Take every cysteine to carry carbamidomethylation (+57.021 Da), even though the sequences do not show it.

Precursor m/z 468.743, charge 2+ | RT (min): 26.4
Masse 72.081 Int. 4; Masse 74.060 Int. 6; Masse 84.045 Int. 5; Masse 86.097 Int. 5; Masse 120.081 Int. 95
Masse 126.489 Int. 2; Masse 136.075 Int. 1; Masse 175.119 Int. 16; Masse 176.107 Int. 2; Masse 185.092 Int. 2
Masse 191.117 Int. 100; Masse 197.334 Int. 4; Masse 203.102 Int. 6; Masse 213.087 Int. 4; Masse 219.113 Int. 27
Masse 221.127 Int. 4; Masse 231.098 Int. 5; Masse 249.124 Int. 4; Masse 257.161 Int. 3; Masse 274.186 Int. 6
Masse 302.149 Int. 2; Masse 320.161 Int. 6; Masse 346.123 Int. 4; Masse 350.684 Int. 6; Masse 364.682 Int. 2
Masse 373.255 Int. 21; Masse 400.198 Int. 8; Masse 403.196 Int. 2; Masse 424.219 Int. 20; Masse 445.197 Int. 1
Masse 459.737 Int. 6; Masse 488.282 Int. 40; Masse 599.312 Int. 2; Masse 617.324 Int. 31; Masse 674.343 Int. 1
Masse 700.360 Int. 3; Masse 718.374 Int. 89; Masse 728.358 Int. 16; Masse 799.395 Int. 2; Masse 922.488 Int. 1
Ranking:
#1 AFTEDVVR | 99%
Formula: C41H65N11O14 | Monoisotopic mass: 935.4712 Da | Matched intensity: 91% | Cleavages seen: 6 of 7 | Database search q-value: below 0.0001 | Organism: Sordaria macrospora | Measured neutral mass: 935.471 Da | Residues the ladder does not order: A1-F2
Peak identities:
191.117  a2
120.081  immonium F
718.374  y6
488.282  y4
617.324  y5
219.113  b2
373.255  y3
424.219  y7-H2O(2+)
175.119  y1
320.161  b3
203.102  internal TE-CO
274.186  y2
459.737  prec-H2O(2+)
74.060  immonium T
350.684  y6-H2O(2+)
231.098  internal TE
84.045  immonium E-H2O
72.081  immonium V
346.123  internal TED
221.127  internal FT-CO
249.124  internal FT
213.087  internal TE-H2O
257.161  y2-NH3
700.360  y6-H2O
599.312  y5-H2O
302.149  b3-H2O

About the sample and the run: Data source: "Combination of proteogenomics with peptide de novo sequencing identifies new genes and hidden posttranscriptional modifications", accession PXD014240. The sample is from Sordaria macrospora. Experimental condition: strain: R19027 (wild type); genotype: wild type; genome: PRJNA391581; material: mycelium; time: 7 days; medium: BMM liquid medium; method: trypsin digestion, pH 8. Digestion enzyme: trypsin.